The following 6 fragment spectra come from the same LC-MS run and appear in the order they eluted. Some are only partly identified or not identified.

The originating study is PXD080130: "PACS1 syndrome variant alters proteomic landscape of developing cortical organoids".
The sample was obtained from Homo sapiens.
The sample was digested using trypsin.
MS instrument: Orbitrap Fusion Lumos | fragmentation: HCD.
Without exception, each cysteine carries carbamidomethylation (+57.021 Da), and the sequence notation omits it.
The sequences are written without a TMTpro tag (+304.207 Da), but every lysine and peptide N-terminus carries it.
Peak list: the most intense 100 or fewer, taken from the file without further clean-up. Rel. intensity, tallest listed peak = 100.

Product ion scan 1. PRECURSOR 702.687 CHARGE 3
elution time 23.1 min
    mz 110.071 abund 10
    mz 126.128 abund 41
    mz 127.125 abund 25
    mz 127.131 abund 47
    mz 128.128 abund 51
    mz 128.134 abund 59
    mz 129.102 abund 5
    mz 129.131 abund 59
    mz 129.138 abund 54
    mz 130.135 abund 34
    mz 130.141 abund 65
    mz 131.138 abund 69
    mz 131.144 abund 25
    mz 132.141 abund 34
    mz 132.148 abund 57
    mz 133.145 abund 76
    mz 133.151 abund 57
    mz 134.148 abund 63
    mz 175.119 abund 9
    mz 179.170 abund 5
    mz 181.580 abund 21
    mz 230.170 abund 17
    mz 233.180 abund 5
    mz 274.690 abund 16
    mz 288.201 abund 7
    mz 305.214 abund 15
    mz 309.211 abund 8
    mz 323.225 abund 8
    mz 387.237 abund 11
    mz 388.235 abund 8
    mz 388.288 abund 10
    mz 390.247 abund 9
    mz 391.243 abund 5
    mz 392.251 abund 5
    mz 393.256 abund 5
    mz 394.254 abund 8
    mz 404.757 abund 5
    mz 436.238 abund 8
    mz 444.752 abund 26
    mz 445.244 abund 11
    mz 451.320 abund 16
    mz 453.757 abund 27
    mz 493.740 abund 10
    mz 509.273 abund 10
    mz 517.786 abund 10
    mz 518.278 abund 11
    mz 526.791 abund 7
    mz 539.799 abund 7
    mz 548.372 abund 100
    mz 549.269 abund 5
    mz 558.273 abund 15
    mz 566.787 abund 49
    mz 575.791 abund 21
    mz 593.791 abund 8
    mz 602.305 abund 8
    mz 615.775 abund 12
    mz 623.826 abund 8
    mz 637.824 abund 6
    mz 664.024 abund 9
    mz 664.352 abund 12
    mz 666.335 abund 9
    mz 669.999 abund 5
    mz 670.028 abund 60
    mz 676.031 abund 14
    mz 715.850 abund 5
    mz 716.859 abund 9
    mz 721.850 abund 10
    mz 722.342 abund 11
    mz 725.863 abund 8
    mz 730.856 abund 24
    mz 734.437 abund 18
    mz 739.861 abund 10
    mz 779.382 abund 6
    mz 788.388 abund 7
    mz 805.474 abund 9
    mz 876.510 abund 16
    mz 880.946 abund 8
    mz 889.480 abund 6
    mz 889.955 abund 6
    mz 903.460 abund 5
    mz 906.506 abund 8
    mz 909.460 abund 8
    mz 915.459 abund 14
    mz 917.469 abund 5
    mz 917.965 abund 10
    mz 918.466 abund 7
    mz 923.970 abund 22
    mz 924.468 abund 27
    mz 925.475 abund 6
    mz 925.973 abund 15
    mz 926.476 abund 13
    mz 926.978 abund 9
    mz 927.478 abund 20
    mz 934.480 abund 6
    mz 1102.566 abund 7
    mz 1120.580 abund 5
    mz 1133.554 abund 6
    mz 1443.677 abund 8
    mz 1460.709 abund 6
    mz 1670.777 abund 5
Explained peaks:
y1: 451.320
y2: 548.372
y2^2: 274.690
y4: 734.437
y5: 805.474
y6: 876.510
y8: 1120.580
b2^2: 309.211
b5^2: 493.740
b7^2: 615.775
y8-H2O: 1102.566
b4-H3PO4^2: 387.237
b5-H3PO4^2: 444.752
b6-H3PO4^2: 509.273
b7-H3PO4^2: 566.787
b8-H3PO4^2: 602.305
b9-H3PO4^2: 637.824
b10-H3PO4^2: 666.335
b11-H3PO4: 1460.709
b11-H3PO4^2: 730.856
b12-H3PO4^2: 779.382
precursor-H3PO4^3: 670.028
tag ion: 305.214
reporter ion: 126.128
reporter ion: 127.125
reporter ion: 127.131
reporter ion: 128.128
reporter ion: 128.134
reporter ion: 129.131
reporter ion: 129.138
reporter ion: 130.135
reporter ion: 130.141
reporter ion: 131.138
reporter ion: 131.144
reporter ion: 132.141
reporter ion: 132.148
reporter ion: 133.145
reporter ion: 133.151
reporter ion: 134.148
First choice: RRSS(+79.97)DEDAAGEPK
Assignment confidence: likely
Other contenders: RRS(+79.97)SDEDAAGEPK, unlikely

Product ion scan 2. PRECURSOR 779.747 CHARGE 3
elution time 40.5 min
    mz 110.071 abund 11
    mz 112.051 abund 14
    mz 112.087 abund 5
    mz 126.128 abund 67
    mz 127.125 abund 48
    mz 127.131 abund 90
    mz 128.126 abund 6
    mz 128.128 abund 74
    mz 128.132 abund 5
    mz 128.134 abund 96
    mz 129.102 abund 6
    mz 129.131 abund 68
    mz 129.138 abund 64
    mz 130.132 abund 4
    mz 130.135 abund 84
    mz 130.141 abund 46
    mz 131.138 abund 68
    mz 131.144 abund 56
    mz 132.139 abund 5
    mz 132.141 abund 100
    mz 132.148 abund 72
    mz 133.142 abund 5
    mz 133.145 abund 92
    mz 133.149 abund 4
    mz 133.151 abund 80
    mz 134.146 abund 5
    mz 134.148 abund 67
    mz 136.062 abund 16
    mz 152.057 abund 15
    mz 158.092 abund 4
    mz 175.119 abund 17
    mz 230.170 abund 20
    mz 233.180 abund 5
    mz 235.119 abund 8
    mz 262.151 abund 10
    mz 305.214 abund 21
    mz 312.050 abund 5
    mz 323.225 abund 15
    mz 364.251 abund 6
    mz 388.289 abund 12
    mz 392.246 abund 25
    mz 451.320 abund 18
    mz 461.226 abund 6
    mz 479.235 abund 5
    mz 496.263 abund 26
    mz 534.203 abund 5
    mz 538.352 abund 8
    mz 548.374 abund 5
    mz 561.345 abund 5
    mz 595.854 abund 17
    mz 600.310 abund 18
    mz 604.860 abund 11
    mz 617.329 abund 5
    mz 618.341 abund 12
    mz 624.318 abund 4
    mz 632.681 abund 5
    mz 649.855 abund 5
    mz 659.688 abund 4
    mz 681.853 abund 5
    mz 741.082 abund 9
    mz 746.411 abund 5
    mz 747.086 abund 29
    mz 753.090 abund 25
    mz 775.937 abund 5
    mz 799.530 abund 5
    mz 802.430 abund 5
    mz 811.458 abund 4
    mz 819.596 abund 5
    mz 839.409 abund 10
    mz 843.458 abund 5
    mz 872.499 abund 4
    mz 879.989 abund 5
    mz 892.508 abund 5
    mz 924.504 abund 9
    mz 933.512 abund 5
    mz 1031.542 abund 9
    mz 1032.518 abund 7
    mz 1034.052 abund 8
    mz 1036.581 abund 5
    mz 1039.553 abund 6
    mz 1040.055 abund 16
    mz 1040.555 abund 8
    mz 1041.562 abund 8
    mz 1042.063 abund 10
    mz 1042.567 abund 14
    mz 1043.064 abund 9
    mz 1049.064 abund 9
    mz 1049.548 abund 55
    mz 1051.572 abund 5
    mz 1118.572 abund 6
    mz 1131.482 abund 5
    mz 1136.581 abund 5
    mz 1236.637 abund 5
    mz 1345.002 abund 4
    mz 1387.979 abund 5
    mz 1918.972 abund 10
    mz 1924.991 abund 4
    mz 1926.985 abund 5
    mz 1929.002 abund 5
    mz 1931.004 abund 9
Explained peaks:
y1: 175.119
y2: 262.151
y4: 496.263
y5: 624.318
y7: 839.409
y9: 1049.548
b1: 392.246
b3: 618.341
b5^2: 561.345
y1-NH3: 158.092
y4-NH3: 479.235
y9-H2O: 1031.542
y9-NH3: 1032.518
y10-H3PO4: 1118.572
y11-H3PO4^2: 775.937
y12-H3PO4^2: 811.458
y14-H3PO4^2: 924.504
b6-H3PO4^2: 595.854
b11-H3PO4^2: 872.499
a1: 364.251
precursor-H3PO4^3: 747.086
H immonium: 110.071
R-NH3 immonium: 112.087
tag ion: 305.214
reporter ion: 126.128
reporter ion: 127.125
reporter ion: 127.131
reporter ion: 128.126
reporter ion: 128.128
reporter ion: 128.132
reporter ion: 128.134
reporter ion: 129.131
reporter ion: 129.138
reporter ion: 130.132
reporter ion: 130.135
reporter ion: 130.141
reporter ion: 131.138
reporter ion: 131.144
reporter ion: 132.139
reporter ion: 132.141
reporter ion: 132.148
reporter ion: 133.142
reporter ion: 133.145
reporter ion: 133.149
reporter ion: 133.151
reporter ion: 134.146
reporter ion: 134.148
First choice: SPEAKS(+79.97)PLQSQPHSR
Assignment confidence: confident
Other contenders: -
Residues the ladder does not order: P2-E3, A4-K5, P7-L8, Q9-S10, P12-H13

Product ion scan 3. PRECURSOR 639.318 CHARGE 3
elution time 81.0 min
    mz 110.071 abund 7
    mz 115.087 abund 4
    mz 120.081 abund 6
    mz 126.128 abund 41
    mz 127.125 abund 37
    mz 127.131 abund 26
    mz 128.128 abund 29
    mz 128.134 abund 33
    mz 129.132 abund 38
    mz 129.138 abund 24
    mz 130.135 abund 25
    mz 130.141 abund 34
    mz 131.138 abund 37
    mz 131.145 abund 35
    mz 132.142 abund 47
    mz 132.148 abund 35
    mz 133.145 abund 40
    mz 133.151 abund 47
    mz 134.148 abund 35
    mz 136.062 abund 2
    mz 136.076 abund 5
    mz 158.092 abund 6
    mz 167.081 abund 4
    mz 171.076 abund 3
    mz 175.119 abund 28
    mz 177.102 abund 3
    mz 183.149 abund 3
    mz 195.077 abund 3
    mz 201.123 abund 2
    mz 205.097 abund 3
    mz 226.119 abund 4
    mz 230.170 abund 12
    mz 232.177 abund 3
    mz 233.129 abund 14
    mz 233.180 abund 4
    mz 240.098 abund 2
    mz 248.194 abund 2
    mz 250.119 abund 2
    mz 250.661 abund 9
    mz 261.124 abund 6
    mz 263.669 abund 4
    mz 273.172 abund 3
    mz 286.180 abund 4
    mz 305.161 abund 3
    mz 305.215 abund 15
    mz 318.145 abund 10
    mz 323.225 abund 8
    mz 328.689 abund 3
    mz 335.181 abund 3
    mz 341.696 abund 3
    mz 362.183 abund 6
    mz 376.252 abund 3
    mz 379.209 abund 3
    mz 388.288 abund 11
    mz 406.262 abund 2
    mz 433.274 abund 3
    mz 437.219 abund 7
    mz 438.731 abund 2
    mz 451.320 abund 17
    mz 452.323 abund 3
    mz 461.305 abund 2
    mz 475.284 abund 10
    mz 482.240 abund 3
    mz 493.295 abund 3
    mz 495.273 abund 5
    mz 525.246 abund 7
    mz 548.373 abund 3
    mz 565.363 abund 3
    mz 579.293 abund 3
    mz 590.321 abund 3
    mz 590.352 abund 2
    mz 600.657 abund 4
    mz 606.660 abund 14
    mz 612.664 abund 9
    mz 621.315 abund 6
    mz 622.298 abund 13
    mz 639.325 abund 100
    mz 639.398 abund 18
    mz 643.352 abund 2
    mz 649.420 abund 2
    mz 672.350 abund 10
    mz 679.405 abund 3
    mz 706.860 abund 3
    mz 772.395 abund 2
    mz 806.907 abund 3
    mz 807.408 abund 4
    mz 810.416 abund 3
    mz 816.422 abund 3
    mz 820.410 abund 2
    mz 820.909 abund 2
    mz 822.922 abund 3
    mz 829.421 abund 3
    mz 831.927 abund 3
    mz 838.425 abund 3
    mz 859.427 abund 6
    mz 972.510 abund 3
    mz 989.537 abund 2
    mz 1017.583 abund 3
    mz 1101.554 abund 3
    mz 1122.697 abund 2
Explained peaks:
y1: 175.119
y7^2: 438.731
y8: 989.537
y8^2: 495.273
y11^2: 672.350
b1: 406.262
y1-NH3: 158.092
y5-NH3: 643.352
y6-NH3: 772.395
y7-NH3: 859.427
y8-NH3: 972.510
y9-NH3: 1101.554
y12-H3PO4^2: 706.860
b2-H3PO4: 475.284
precursor-H3PO4^3: 606.660
tag ion: 305.215
reporter ion: 126.128
reporter ion: 127.125
reporter ion: 127.131
reporter ion: 128.128
reporter ion: 128.134
reporter ion: 129.132
reporter ion: 129.138
reporter ion: 130.135
reporter ion: 130.141
reporter ion: 131.138
reporter ion: 131.145
reporter ion: 132.142
reporter ion: 132.148
reporter ion: 133.145
reporter ion: 133.151
reporter ion: 134.148
First choice: TS(+79.97)PQELSEELSRR
Assignment confidence: probable
Other contenders: -
Residues the ladder does not order: P3-E5, S7-R12

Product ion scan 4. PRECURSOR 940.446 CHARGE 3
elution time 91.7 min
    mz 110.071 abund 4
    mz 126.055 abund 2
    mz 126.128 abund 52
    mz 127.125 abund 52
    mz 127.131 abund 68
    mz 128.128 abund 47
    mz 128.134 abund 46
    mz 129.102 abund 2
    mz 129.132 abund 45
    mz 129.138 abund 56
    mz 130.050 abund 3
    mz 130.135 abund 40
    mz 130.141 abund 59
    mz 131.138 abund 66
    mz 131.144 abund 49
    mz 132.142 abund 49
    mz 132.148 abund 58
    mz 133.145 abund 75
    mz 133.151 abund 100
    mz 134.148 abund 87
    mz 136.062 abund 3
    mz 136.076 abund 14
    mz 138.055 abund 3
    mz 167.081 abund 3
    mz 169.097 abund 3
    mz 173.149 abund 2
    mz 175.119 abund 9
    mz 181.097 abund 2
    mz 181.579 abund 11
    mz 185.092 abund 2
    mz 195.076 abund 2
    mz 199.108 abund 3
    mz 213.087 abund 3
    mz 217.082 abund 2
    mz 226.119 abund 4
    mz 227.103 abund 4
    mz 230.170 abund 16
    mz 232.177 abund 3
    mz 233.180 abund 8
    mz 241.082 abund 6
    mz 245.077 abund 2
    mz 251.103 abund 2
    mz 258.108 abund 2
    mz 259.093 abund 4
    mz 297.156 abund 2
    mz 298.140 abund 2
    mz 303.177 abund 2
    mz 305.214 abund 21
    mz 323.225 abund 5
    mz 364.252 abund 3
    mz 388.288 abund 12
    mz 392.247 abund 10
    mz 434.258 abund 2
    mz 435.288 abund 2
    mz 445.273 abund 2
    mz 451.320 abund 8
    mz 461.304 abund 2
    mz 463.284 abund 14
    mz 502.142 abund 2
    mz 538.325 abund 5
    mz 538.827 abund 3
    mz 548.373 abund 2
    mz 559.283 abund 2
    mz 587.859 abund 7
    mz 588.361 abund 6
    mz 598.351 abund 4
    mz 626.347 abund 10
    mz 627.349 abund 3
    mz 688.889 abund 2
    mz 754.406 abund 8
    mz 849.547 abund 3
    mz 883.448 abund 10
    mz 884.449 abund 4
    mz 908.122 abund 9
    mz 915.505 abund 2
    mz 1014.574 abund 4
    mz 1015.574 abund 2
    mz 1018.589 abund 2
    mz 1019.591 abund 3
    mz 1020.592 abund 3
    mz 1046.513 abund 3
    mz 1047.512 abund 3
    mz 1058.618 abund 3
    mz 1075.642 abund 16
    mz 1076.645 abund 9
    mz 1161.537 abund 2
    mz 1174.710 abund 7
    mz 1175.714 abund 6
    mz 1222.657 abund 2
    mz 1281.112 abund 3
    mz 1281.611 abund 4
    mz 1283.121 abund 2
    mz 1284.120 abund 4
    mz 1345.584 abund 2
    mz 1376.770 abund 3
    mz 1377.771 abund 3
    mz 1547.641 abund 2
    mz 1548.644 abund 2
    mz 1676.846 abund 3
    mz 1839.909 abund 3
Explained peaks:
y1: 175.119
y4: 849.547
y6: 1075.642
y6^2: 538.325
y7: 1174.710
y7^2: 587.859
y9: 1376.770
y9^2: 688.889
b1: 392.247
b2: 463.284
b3: 626.347
b4: 754.406
b5: 883.448
b6: 1046.513
b7: 1161.537
y6-NH3: 1058.618
b2-H2O: 445.273
b9-H3PO4: 1345.584
b11-H3PO4: 1547.641
a1: 364.252
a2: 435.288
a3: 598.351
Y immonium: 136.076
tag ion: 305.214
reporter ion: 126.128
reporter ion: 127.125
reporter ion: 127.131
reporter ion: 128.128
reporter ion: 128.134
reporter ion: 129.132
reporter ion: 129.138
reporter ion: 130.135
reporter ion: 130.141
reporter ion: 131.138
reporter ion: 131.144
reporter ion: 132.142
reporter ion: 132.148
reporter ion: 133.145
reporter ion: 133.151
reporter ion: 134.148
y6^2 isotope: 538.827
y7^2 isotope: 588.361
b3 isotope: 627.349
b5 isotope: 884.449
b6 isotope: 1047.512
y6 isotope: 1076.645
y7 isotope: 1175.714
y9 isotope: 1377.771
b11-H3PO4 isotope: 1548.644
First choice: SAYQEYDS(+79.97)DSDVPEELKR
Assignment confidence: confident
Other contenders: -
Residues the ladder does not order: S8-D9, S10-D11, P13-E14, E15-K17

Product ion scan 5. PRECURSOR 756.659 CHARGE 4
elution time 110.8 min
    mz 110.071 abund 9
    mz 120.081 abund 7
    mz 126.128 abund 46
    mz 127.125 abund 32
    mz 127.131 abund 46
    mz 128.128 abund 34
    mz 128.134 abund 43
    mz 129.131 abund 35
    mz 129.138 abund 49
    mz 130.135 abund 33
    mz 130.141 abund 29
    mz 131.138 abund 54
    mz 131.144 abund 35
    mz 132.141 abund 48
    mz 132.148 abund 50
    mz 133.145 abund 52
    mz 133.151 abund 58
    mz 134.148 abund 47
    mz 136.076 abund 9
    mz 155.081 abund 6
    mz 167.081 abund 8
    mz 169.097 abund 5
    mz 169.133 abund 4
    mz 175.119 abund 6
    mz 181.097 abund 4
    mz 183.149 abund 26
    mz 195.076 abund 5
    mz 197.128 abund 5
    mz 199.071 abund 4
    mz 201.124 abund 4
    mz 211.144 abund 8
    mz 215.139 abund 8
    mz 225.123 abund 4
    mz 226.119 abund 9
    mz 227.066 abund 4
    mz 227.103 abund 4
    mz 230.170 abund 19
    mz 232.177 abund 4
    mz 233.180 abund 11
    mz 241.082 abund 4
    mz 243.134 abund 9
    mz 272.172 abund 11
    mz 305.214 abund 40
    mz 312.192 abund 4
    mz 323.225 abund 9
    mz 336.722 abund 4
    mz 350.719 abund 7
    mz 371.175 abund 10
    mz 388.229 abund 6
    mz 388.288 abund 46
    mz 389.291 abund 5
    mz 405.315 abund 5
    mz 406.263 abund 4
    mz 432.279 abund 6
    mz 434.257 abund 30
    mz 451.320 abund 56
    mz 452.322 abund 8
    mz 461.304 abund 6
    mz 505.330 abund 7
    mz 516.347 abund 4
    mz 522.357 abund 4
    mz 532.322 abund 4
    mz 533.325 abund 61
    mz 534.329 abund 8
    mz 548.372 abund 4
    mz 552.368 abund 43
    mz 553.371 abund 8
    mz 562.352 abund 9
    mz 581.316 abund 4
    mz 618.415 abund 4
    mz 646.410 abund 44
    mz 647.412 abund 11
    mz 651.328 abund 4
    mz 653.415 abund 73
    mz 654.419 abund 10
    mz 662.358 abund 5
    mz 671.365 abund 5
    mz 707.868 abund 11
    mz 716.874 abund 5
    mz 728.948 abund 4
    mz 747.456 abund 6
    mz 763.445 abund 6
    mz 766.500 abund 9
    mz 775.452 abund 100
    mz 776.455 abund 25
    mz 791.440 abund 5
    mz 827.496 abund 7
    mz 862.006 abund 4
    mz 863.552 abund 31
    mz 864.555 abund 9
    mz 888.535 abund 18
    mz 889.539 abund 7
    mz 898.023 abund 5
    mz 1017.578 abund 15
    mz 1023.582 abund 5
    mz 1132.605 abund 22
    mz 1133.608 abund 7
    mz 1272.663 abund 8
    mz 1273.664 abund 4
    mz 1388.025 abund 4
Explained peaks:
y1: 451.320
y2: 552.368
y3: 653.415
y4: 766.500
y5: 863.552
y5^2: 432.279
y6: 1023.582
y9^2: 827.496
b1: 434.257
b2: 533.325
b3: 646.410
b4: 775.452
b5: 888.535
b6: 1017.578
b7: 1132.605
y10-H3PO4^2: 862.006
b9-H3PO4: 1272.663
a1: 406.263
a2: 505.330
a3: 618.415
a4: 747.456
int PI-CO: 183.149
int IT-H2O: 197.128
int PI: 211.144
int IT: 215.139
int IE-H2O: 225.123
int IE: 243.134
int PIT: 312.192
int CPI: 371.175
int PTKC: 791.440
tag ion: 305.214
reporter ion: 126.128
reporter ion: 127.125
reporter ion: 127.131
reporter ion: 128.128
reporter ion: 128.134
reporter ion: 129.131
reporter ion: 129.138
reporter ion: 130.135
reporter ion: 130.141
reporter ion: 131.138
reporter ion: 131.144
reporter ion: 132.141
reporter ion: 132.148
reporter ion: 133.145
reporter ion: 133.151
reporter ion: 134.148
y1 isotope: 452.322
b2 isotope: 534.329
y2 isotope: 553.371
b3 isotope: 647.412
y3 isotope: 654.419
b4 isotope: 776.455
y5 isotope: 864.555
b5 isotope: 889.539
b7 isotope: 1133.608
b9-H3PO4 isotope: 1273.664
First choice: EVIEIEDAS(+79.97)PTKCPITTK
Assignment confidence: confident
Other contenders: -
Residues the ladder does not order: A8-S9, P10-K12

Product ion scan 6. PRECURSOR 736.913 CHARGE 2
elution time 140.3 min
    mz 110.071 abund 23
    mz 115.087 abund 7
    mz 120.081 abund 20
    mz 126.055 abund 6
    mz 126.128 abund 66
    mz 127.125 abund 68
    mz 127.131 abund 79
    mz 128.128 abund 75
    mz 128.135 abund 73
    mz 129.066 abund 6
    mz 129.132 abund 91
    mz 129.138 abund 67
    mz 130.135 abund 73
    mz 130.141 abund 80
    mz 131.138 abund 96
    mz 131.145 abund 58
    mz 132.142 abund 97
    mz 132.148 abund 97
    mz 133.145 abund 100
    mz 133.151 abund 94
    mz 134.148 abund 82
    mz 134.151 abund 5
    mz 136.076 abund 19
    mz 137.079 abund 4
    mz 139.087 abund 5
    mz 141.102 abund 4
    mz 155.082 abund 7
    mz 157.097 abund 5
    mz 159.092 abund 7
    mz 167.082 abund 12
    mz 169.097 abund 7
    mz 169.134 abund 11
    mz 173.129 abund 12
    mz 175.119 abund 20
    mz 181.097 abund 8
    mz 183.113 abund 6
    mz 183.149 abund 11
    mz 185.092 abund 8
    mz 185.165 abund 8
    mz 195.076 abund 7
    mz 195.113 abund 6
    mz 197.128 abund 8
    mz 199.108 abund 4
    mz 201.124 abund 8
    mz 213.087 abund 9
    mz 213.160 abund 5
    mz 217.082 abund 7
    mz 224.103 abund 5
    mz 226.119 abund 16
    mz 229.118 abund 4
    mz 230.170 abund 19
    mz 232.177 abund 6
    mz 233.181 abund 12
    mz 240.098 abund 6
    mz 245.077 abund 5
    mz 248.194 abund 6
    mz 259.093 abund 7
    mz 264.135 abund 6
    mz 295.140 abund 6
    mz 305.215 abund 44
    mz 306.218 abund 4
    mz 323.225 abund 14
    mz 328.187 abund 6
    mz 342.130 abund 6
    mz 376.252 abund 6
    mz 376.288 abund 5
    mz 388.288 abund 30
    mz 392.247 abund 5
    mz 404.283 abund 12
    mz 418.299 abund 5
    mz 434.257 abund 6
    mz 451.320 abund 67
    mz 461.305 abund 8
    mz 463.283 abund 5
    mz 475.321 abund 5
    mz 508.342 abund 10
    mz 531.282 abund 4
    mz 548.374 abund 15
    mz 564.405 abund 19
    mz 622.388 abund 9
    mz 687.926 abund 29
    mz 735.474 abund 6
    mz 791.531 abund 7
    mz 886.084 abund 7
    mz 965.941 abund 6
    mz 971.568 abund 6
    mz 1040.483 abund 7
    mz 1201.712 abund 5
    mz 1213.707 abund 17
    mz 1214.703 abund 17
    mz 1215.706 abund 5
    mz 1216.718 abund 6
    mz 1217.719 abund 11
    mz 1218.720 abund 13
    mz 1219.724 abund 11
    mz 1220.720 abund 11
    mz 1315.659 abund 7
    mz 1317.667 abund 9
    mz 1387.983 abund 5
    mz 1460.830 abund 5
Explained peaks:
y1: 175.119
b1: 404.283
b2: 475.321
b3: 622.388
y9-H3PO4: 971.568
a1: 376.288
precursor-H3PO4^2: 687.926
F immonium: 120.081
tag ion: 305.215
reporter ion: 126.128
reporter ion: 127.125
reporter ion: 127.131
reporter ion: 128.128
reporter ion: 128.135
reporter ion: 129.132
reporter ion: 129.138
reporter ion: 130.135
reporter ion: 130.141
reporter ion: 131.138
reporter ion: 131.145
reporter ion: 132.142
reporter ion: 132.148
reporter ion: 133.145
reporter ion: 133.151
reporter ion: 134.148
reporter ion: 134.151
tag ion isotope: 306.218
First choice: VAFISLS(+79.97)PVR
Assignment confidence: possible
Other contenders: VAFIS(+79.97)LSPVR, unlikely